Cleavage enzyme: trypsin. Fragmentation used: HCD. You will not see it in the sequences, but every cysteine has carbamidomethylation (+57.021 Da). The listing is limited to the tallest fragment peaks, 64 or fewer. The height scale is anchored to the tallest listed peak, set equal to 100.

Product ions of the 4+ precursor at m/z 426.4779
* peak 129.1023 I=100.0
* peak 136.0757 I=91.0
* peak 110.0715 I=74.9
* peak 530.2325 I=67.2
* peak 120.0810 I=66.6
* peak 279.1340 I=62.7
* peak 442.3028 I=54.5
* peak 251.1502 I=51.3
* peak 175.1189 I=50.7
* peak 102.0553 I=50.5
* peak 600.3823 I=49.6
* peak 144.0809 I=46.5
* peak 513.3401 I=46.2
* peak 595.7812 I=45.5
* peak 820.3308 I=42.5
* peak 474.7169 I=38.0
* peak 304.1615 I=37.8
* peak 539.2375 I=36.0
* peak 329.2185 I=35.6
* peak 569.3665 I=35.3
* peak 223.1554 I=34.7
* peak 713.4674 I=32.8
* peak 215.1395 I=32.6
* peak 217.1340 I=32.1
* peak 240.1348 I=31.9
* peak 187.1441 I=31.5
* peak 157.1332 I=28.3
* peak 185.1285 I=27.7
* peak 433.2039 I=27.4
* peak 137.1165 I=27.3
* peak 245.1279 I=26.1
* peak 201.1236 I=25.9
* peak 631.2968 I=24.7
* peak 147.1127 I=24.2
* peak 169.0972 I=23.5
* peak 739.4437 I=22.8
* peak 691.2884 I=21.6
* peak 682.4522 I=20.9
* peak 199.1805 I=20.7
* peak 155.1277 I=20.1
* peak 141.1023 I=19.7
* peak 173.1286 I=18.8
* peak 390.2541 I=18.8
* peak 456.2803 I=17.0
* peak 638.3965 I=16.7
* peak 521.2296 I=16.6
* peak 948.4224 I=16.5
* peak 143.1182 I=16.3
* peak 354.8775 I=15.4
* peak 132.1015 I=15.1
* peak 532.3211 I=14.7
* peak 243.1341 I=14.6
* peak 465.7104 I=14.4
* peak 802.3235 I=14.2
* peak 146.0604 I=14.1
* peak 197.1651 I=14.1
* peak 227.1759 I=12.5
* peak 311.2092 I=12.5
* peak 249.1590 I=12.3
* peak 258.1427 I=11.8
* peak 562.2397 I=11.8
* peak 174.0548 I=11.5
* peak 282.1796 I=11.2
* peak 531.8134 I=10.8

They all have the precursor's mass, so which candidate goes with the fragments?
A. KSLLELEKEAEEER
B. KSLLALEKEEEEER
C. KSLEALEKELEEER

Option B. b and y ions matched: 7 for A, 13 for B and 5 for C.

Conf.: 99%
Ion assignments:
y8-H2O^2 530.2325
b4 442.3028
y1 175.1189
immonium E 102.0553
b5 513.3401
y9^2 595.7812
y6 820.3308
y7^2 474.7169
y2 304.1615
y8^2 539.2375
b3 329.2185
y3 433.2039
y10^2 631.2968
y5 691.2884
y7 948.4224
y7-H2O^2 465.7104
y6-H2O 802.3235
b3-H2O 311.2092